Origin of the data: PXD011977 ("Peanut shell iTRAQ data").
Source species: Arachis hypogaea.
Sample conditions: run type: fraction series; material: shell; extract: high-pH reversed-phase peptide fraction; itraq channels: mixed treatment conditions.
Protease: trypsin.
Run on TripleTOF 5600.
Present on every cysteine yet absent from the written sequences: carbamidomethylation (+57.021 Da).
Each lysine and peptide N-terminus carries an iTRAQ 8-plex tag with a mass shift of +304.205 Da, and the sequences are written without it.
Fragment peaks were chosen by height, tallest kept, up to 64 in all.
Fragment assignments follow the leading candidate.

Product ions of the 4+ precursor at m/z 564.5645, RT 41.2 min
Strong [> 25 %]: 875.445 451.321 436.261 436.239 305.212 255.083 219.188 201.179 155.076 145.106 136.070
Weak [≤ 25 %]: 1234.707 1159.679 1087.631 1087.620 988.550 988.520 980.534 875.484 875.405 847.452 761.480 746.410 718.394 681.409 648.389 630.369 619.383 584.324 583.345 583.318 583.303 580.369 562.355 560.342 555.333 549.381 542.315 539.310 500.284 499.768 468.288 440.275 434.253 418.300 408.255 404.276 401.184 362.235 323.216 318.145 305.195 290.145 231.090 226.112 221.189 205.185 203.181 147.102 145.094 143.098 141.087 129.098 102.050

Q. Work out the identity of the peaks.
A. 451.32: y1; 580.37: y2; 681.41: y3; 499.77: y6^2; 436.26: b1; 583.32: b2; 875.45: b4; 988.52: b5; 562.36: y2-H2O; 980.53: y6-H2O; 746.41: y11-H2O^2; 408.26: a1; 555.33: a2; 718.39: a3; 318.15: internal PGY; 305.21: tag ion

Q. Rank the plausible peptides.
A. MFYEIVVAPGYTEK [almost certain]

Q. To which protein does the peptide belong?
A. MGS-like domain-containing protein (Ahy_B10g106236, A0A444XA98), residues 416 to 429.

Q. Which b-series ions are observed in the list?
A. b1, b2, b4 and b5.